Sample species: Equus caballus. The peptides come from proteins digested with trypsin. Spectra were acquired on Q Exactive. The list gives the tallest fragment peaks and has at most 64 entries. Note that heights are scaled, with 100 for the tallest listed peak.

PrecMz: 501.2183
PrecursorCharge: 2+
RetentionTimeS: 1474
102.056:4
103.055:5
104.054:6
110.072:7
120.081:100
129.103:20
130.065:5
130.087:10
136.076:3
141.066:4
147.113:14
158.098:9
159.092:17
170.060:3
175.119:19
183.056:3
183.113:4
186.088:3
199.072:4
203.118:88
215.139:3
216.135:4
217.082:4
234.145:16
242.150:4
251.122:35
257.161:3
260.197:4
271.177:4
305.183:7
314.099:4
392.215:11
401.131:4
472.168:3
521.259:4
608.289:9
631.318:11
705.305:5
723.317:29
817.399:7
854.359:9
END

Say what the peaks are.
147.113 = y(1), 234.145 = y(2), 305.183 = y(3), 392.215 = y(4), 521.259 = y(5), 608.289 = y(6), 723.317 = y(7), 854.359 = y(8), 129.103 = y(1)-18, 130.087 = y(1)-17, 216.135 = y(2)-18, 705.305 = y(7)-18, 251.122 = a(2), 199.072 = internal-SE-18, 217.082 = internal-SE, 102.056 = E immonium, 104.054 = M immonium, 120.081 = F immonium

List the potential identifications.
FMDSESASK (0.99)

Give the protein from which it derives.
IQ motif containing GTPase activating protein 2 (IQGAP2, F6V6L8), residues 504 to 512.

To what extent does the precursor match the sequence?
The error is +4.9 ppm, given a calculated m/z of 501.2159.

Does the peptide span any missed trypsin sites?
Count: 0.

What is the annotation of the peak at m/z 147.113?
The peak at m/z 147.113 is the ion y(1), which here means the last residue (K), charge 1+.